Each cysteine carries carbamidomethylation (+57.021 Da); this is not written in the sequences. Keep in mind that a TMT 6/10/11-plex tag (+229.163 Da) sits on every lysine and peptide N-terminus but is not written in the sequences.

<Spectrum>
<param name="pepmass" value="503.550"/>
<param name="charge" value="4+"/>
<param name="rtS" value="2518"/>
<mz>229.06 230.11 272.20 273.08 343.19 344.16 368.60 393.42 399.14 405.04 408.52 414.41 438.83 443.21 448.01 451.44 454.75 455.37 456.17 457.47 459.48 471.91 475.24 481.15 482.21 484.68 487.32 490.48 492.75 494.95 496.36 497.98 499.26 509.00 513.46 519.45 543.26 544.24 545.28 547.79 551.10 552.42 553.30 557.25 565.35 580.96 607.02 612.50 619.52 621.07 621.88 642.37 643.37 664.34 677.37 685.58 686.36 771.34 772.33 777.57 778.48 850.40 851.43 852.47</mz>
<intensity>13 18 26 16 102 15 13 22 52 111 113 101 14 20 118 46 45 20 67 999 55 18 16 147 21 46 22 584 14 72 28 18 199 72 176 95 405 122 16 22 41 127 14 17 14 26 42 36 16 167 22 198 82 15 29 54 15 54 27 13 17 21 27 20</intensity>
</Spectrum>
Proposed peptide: ARPILHVSHEVSIAPR
How sure: firm, 99%
PTMs: only the fixed ones; Chemical formula: C87[13C]4H152N27[15N]O23; Cleavages seen: 7 of 15; From protein: Integrin alpha-7 (ITGA7, Q13683); Residues: 515-530; Organism: Homo sapiens; Measured neutral mass: 2010.171 Da; Residues the ladder does not order: A1-H6, V7-S8, A14-R16
Assignments:
* 343.19 = y3
* 456.17 = y4
* 543.26 = y5
* 642.37 = y6
* 771.34 = y7
* 454.75 = y8++
* 547.79 = y10++
* 552.42 = b8++
* 621.07 = b9++
* 414.41 = b9+++
* 685.58 = b10++
* 490.48 = b11+++
* 457.47 = b10+++ or b2
* 499.26 = parent-H2O++++
* 544.24 = y5 M+1
* 643.37 = y6 M+1
* 772.33 = y7 M+1

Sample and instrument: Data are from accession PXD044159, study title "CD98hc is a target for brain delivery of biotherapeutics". Sample origin: Homo sapiens. For digestion, trypsin was used. Instrument: Orbitrap Fusion; fragmentation: CID. MS2 resolution: low (0.5 m/z tolerance).